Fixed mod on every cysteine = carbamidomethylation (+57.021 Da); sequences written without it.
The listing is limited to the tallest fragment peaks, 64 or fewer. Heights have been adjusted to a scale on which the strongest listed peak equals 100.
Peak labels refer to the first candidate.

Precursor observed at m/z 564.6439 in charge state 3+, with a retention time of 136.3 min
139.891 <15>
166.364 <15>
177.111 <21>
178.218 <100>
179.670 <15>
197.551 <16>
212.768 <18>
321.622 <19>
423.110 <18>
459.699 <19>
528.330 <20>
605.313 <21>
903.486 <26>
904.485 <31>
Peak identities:
- 605.31: y5
- 903.49: b9
Best candidate: VSFLQITGGALEESLK, 60%
Measured neutral mass: 1690.910 Da

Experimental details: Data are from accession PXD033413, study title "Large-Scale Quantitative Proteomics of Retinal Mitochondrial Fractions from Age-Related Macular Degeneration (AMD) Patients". The sample was taken from Homo sapiens. The sample: material: retinal pigment epithelium, organelle-enriched fraction; clinical group: no AMD (Minnesota Grading System stage 1). Proteins were cut into peptides with trypsin. MS instrument: Orbitrap Fusion Lumos.